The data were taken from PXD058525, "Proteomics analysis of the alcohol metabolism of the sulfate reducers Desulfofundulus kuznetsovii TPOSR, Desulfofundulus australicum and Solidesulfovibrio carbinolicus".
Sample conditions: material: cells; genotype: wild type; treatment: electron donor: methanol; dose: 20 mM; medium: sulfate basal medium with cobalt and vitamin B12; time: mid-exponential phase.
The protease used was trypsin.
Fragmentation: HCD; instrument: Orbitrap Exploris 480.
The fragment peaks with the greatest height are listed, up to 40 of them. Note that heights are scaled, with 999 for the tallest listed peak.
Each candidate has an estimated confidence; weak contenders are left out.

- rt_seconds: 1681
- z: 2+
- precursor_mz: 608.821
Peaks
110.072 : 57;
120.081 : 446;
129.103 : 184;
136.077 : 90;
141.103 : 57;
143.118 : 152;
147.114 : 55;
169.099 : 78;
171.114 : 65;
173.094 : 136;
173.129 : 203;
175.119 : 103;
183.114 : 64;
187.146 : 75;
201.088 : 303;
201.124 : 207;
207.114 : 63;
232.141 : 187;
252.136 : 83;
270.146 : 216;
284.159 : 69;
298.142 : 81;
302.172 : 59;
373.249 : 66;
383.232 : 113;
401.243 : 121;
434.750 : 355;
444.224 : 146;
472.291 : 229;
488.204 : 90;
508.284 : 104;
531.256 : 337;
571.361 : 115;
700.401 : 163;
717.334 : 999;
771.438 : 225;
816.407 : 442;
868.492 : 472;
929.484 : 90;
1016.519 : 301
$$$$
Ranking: {"VTSLVWSPDGR": "confident, 99%"}
Modified residues: none; Explained intensity: 50%; Bonds covered: 8 of 10; From protein: WD40 repeat domain-containing protein (C3Y92_08120, A0A4P6HKN5); Position in protein: 312-322; Order not shown by the fragments: V1-T2, P8-D9
Ion assignments: a2 (173.129), y1 (175.119), b2-H2O (183.114), b2 (201.124), y2 (232.141), b3-H2O (270.146), int. TSL-H2O (284.159), int. TSL (302.172), a4 (373.249), b4-H2O (383.232), b4 (401.243), y4 (444.224), y5 (531.256), y6 (717.334), y7 (816.407), y8 (929.484), y9 (1016.519)